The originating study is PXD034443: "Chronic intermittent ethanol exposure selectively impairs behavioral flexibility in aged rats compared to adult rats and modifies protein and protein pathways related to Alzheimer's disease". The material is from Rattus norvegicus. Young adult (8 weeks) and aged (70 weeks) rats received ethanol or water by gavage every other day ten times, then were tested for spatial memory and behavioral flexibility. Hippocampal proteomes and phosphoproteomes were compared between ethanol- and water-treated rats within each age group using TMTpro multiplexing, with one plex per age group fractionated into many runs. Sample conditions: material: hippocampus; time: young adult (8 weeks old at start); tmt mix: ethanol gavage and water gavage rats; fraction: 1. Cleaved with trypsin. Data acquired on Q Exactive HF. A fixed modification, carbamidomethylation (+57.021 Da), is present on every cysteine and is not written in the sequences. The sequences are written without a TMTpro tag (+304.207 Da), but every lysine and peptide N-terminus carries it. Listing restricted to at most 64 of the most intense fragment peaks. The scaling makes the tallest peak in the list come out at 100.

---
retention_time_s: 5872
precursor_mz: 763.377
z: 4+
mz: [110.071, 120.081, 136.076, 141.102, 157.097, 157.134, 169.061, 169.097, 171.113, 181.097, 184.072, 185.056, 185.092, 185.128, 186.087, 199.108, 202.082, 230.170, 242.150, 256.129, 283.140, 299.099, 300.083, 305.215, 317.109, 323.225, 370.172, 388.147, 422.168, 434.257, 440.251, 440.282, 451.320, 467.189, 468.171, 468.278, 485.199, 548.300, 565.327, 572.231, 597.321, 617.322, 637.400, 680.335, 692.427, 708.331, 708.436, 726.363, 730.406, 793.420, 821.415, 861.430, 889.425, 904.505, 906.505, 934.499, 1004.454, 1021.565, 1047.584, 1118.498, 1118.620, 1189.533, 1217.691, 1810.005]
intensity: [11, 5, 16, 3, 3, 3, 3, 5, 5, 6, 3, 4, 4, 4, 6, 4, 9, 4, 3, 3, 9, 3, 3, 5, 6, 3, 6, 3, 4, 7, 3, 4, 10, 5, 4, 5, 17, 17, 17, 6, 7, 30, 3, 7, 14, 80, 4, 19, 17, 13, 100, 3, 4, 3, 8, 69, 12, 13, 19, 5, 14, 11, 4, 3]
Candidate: YEEYDNAIITMMNHPTDAWK 99%
Molecular formula: C124[13C]14H206N28[15N]4O41S2; Calculated mass: 3049.4811 Da; Source protein: Clathrin heavy chain 1 (Cltc, P11442); Taxon: Rattus norvegicus; Neutral mass: 3049.479 Da; Stretches of unproven order: I8-H14, P15-D17
Peak annotations: 451.320 is y1+ | 637.400 is y2+ | 708.436 is y3+ | 1021.565 is y6+ | 468.278 is b1+ | 597.321 is b2+ | 726.363 is b3+ | 889.425 is b4+ | 1004.454 is b5+ | 1118.498 is b6+ | 1189.533 is b7+ | 906.505 is y5-H2O+ | 440.282 is a1+ | 861.430 is a4+ | 110.071 is imm. H | 136.076 is imm. Y | 305.215 is intact tag